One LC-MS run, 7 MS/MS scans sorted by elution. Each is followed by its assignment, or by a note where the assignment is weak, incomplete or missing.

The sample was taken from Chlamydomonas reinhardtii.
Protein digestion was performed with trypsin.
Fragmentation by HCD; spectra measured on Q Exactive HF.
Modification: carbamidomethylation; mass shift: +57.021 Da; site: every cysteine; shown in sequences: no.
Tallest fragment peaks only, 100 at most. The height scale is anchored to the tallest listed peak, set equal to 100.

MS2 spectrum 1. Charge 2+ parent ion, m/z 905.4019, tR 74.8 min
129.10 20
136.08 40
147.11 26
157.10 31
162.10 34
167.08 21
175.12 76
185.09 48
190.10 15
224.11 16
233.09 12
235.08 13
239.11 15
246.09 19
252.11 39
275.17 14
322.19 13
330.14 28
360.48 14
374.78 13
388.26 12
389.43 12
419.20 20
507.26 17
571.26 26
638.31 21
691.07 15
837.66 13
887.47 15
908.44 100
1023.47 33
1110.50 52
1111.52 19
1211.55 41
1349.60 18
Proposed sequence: PSYNHTSN(+0.98)GVNMANFR, 0.98
Bond coverage: 9 of 15 | Species: Chlamydomonas reinhardtii | Measured neutral mass: 1808.789 Da | Residues whose order the peaks leave open: P1-S2, Y3-H5, G9-N11, A13-N14
Peaks accounted for: 136.08: imm. Y, 157.10: a(2), 167.08: b(2)-H2O, 175.12: y(1), 185.09: b(2), 224.11: int. NH-CO, 239.11: int. HT, 246.09: int. NM, 252.11: int. NH, 322.19: y(2), 330.14: b(3)-H2O, 419.20: y(3)-NH3, 507.26: y(4), 638.31: y(5), 908.44: y(8), 1023.47: y(9), 1110.50: y(10), 1211.55: y(11)

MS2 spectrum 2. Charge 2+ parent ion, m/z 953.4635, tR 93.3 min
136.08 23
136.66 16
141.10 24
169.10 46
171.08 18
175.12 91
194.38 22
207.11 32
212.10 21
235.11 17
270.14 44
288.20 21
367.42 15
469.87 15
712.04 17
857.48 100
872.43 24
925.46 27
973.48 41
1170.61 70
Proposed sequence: PATYDGTNITHSAVATMR, 0.90
Bond coverage: 5 of 17 | Species: Chlamydomonas reinhardtii | Measured neutral mass: 1904.912 Da | Residues whose order the peaks leave open: P1-A2, Y4-I9, H11-M17
Peaks accounted for: 136.08: imm. Y, 141.10: a(2), 169.10: b(2), 175.12: y(1), 270.14: b(3), 872.43: y(8), 973.48: y(9)

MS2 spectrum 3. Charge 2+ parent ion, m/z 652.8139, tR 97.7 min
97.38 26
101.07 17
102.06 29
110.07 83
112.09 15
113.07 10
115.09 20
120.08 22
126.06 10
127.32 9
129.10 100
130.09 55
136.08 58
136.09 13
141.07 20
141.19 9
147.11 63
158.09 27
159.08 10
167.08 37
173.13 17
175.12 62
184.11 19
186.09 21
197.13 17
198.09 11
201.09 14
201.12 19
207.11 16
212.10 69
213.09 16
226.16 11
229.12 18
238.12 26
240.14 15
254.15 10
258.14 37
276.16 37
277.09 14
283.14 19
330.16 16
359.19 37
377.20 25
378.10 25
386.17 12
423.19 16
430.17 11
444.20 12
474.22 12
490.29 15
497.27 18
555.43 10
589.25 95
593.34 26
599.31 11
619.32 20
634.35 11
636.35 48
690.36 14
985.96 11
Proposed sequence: PNAM(+15.99)NAAEITEK, 0.99
Bond coverage: 8 of 11 | Species: Chlamydomonas reinhardtii | Measured neutral mass: 1303.613 Da | Residues whose order the peaks leave open: P1-N2, N5-A6, A7-E8
Peaks accounted for: 102.06: imm. E, 129.10: y(1)-H2O, 130.09: y(1)-NH3, 147.11: y(1), 184.11: a(2), 212.10: b(2), 258.14: y(2)-H2O, 276.16: y(2), 283.14: b(3), 359.19: y(3)-H2O, 377.20: y(3), 386.17: int. NAAE, 430.17: b(4), 490.29: y(4), 690.36: y(6)

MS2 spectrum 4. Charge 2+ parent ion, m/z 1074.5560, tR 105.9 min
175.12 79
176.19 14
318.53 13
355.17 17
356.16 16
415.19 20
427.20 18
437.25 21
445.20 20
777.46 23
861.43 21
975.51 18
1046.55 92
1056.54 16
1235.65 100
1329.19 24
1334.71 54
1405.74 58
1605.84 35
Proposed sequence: VTGGSAAAQAVGGGSAEGGILVYR, 0.90
Bond coverage: 6 of 23 | Species: Chlamydomonas reinhardtii | Measured neutral mass: 2147.097 Da | Residues whose order the peaks leave open: V1-Q9, G12-E17, G18-L21, V22-Y23
Peaks accounted for: 175.12: y(1), 437.25: y(3), 777.46: y(7), 1046.55: y(10)-H2O, 1235.65: y(13), 1334.71: y(14), 1405.74: y(15)

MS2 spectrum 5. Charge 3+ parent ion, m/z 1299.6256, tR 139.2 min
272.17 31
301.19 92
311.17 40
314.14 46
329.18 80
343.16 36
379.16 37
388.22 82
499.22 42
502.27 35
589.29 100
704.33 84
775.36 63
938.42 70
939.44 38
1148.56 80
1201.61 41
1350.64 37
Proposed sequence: LSGAIYDAGDAVDIPDTNAGLNGATATSNPLYADSNSGPK as its M+3 isotope, 0.25; or LSGAIYDAGDAVDIPDTNAGLNGATATSN(+0.98)PLYADSNSGPK as its M+2 isotope, 0.20; or LSGAIYDAGDAVDIPDTNAGLN(+0.98)GATATSNPLYADSNSGPK as its M+2 isotope, 0.10
Either deamidation, or the instrument picked a heavier isotope.
Measured neutral mass: 3895.855 Da (M+3 peak)
Peaks accounted for (top candidate): 301.19: y(3), 311.17: b(4)-H2O, 314.14: int. PDT, 329.18: b(4), 343.16: int. GDAV, 388.22: y(4), 499.22: int. PDTNA, 502.27: y(5), 589.29: y(6), 704.33: y(7), 775.36: y(8), 938.42: y(9), 1148.56: y(11)

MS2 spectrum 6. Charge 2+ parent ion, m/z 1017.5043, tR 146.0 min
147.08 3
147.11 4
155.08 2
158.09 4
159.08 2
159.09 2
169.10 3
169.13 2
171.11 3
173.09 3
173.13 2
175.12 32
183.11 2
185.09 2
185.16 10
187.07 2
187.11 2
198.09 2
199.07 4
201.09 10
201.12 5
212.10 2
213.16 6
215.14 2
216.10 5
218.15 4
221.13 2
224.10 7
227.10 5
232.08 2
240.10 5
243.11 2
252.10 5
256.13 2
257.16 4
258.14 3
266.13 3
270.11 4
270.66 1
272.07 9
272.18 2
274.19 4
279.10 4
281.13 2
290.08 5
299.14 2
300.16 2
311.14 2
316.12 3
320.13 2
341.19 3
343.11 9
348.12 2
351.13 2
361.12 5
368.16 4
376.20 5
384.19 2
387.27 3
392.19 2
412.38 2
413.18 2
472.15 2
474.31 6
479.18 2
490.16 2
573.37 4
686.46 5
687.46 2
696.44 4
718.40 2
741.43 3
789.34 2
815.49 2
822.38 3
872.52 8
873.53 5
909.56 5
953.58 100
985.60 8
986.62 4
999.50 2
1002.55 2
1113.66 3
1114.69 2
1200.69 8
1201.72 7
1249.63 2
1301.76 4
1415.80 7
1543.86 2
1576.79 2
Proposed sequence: ECAEQNTSQLGEIVSLVR as its M+1 isotope, 0.98
Bond coverage: 16 of 17 | Species: Chlamydomonas reinhardtii | Measured neutral mass: 2032.994 Da (M+1 peak) | Residues whose order the peaks leave open: E1-C2
Peaks accounted for: 158.09: y(1)-NH3, 175.12: y(1), 257.16: y(2)-NH3, 272.07: b(2)-H2O, 274.19: y(2), 290.08: b(2), 300.16: int. LGE, 343.11: b(3)-H2O, 361.12: b(3), 387.27: y(3), 472.15: b(4)-H2O, 474.31: y(4), 490.16: b(4), 573.37: y(5), 686.46: y(6), 815.49: y(7), 872.52: y(8), 985.60: y(9), 1113.66: y(10), 1200.69: y(11), 1301.76: y(12), 1415.80: y(13), 1543.86: y(14)

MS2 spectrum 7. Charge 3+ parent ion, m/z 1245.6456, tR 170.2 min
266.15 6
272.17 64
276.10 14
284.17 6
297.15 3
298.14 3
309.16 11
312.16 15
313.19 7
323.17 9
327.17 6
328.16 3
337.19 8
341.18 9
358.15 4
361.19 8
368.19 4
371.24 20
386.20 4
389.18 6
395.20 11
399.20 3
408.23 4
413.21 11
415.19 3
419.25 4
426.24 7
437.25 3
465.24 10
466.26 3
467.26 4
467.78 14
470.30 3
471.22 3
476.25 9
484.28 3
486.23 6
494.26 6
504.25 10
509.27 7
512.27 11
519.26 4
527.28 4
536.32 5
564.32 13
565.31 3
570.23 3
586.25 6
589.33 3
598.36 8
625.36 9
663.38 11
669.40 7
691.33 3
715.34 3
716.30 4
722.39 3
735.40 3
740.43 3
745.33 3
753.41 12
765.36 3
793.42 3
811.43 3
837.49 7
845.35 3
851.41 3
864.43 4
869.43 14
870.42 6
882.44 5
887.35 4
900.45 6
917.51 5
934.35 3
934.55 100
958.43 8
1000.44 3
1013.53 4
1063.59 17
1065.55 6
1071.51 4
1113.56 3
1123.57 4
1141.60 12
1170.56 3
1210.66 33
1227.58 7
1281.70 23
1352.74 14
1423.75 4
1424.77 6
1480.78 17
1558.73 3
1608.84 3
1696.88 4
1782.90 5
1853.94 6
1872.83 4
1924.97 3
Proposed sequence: SMGLPVDTVLQPQTVTAAAASSQGAAAFEPPAAGAVVPR as its M+1 isotope, 0.80; or SMGLPVDTVLQPQ(+0.98)TVTAAAASSQGAAAFEPPAAGAVVPR, 0.15
Either deamidation, or the instrument picked a heavier isotope.
Species: Chlamydomonas reinhardtii | Measured neutral mass: 3733.915 Da (M+1 peak)
Peaks accounted for (top candidate): 272.17: y(2), 276.10: b(3), 297.15: int. PAAG, 309.16: int. PQT-H2O, 312.16: int. PVD, 327.17: int. PQT, 337.19: int. PPAA, 361.19: a(4), 368.19: int. PAAGA, 371.24: y(3), 389.18: b(4), 419.25: y(9)++, 426.24: int. PQTV, 465.24: int. PPAAGA, 467.26: int. LQPQ, 467.78: y(10)++, 470.30: y(4), 471.22: int. FEPP, 486.23: b(5), 527.28: int. PQTVT, 598.36: y(6), 625.36: int. PVDTVL, 669.40: y(7), 740.43: y(8), 837.49: y(9), 882.44: b(9)-H2O, 900.45: b(9), 917.51: y(10)-NH3, 934.55: y(10), 1013.53: b(10), 1063.59: y(11), 1123.57: b(11)-H2O, 1141.60: b(11), 1210.66: y(12), 1281.70: y(13), 1352.74: y(14), 1423.75: y(15), 1480.78: y(16), 1608.84: y(17), 1782.90: y(19), 1853.94: y(20), 1924.97: y(21)